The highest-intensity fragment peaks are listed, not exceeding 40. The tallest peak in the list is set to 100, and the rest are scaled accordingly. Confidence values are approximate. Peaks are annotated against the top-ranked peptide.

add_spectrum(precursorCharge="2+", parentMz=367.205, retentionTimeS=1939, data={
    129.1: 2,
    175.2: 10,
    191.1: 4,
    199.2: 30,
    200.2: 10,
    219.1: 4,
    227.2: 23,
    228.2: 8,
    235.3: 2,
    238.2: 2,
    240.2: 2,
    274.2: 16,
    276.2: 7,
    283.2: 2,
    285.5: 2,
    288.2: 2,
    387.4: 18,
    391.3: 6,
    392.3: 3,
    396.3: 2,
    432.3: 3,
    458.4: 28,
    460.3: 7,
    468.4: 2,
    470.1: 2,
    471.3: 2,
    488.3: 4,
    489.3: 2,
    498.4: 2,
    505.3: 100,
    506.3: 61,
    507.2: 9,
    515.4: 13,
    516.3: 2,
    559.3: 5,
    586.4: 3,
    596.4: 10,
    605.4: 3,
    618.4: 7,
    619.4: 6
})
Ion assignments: y1 +R (175.2); y2 +V (274.2); y3 +L (387.4); y4 +A (458.4); y5 +M[+15.9949] (605.4); b2 +AG (129.1); b3 +M[+15.9949] (276.2); b5 +AL (460.3); b6 +V (559.3); a5 (432.3)
Ranking:
  AGM[+15.9949]ALVR 99%
Mods: oxidation on M3 | Molecular formula: C30H56N10O9S | Theoretical neutral mass: 732.3952 Da | Intensity explained: 23% | Cleavages seen: 5 of 6 | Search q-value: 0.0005 | Taxon: Bdellovibrio bacteriovorus

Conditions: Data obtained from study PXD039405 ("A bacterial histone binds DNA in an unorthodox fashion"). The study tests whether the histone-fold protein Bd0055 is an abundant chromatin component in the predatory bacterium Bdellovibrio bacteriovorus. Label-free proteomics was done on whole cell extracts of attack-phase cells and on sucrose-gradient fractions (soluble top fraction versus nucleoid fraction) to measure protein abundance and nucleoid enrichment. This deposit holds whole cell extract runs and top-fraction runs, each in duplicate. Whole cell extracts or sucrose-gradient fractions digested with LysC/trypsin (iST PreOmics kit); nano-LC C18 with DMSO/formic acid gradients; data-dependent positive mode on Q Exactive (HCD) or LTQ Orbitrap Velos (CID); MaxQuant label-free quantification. The sample: organism: Bdellovibrio bacteriovorus; material: cells; extract: sucrose gradient top fraction (soluble cytosolic proteins); method: LTQ Orbitrap Velos, CID, 120 min stepped gradient. Digestion protease: trypsin. The fragments were produced by CID. Fragments were measured at unit resolution, so match them within 0.5 m/z.